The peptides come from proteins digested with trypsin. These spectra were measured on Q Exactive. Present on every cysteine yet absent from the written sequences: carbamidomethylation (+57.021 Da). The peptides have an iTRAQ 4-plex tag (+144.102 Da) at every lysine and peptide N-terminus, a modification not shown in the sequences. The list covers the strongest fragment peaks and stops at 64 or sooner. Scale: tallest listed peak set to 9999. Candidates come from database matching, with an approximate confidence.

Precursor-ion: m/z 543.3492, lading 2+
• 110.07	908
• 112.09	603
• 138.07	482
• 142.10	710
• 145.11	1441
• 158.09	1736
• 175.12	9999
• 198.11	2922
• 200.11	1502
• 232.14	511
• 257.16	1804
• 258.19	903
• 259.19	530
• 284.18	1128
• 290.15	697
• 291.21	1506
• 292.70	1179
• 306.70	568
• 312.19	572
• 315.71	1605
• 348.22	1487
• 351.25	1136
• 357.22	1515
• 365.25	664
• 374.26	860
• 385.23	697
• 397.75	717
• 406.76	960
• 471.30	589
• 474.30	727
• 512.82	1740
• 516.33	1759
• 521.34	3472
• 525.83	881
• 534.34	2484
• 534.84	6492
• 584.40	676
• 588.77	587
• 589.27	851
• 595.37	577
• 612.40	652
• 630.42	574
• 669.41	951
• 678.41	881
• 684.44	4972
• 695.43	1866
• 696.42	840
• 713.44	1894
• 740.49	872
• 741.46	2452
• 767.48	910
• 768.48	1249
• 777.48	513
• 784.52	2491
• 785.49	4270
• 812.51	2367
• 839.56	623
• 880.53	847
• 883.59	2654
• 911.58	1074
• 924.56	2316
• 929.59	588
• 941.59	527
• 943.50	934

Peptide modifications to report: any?
Negative.

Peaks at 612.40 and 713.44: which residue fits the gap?
The spacing comes out at 101.04. That corresponds to threonine (T), residue mass 101.05.

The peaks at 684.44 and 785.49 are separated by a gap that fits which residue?
For a gap of 101.05, the match is threonine (T), with residue mass 101.05.

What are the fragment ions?
175.12 y1, 474.30 y4, 684.44 y6, 785.49 y7, 612.40 b4, 306.70 b4^2, 713.44 b5, 357.22 b5^2, 812.51 b6, 406.76 b6^2, 911.58 b7, 158.09 y1-17, 257.16 y2-17, 767.48 y7-18, 385.23 b2-17, 595.37 b4-17, 695.43 b5-18, 696.42 b5-17, 348.22 b5-18^2, 397.75 b6-18^2, 374.26 a2, 584.40 a4, 784.52 a6, 883.59 a7, 534.34 parent-18^2, 534.84 parent-17^2, 312.19 int TPI, 112.09 imm. R-17, 145.11 intact tag

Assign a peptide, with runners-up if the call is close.
  RTPITVVR 99%